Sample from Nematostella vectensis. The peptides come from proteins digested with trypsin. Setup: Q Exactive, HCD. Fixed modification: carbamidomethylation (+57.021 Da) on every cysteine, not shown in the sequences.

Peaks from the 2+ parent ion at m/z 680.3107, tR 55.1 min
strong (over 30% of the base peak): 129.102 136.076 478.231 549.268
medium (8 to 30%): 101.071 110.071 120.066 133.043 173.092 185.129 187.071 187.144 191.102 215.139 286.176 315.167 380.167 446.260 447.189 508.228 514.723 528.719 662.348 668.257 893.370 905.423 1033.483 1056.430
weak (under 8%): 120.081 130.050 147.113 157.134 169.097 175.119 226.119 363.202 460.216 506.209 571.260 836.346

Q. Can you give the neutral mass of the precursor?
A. 1358.607 Da, the result of (m/z minus 1.00728) times 2.

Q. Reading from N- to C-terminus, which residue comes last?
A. Threonine, T.

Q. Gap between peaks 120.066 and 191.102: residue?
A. The match is alanine (A): gap 71.036, residue mass 71.037.

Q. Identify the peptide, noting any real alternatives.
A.
#1 GNHAQCPAGYLAT (prob. 99%)

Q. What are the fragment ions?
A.
* 120.066 = y1
* 191.102 = y2
* 380.167 = b4
* 508.228 = b5
* 668.257 = b6
* 836.346 = b8
* 893.370 = b9
* 447.189 = b9^2+
* 1056.430 = b10
* 528.719 = b10^2+
* 173.092 = y2-H2O
* 286.176 = y3-H2O
* 1033.483 = y10-H2O
* 226.119 = PAG internal
* 101.071 = imm(Q)
* 110.071 = imm(H)
* 133.043 = imm(C(cam))
* 136.076 = imm(Y)

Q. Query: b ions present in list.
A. b4, b5, b6, b8, b9 and b10.

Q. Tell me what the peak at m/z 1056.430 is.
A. The ion observed at m/z 1056.430 is b10. It represents the first 10 residues (GNHAQCPAGY), charge 1+.

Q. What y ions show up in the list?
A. y1 and y2.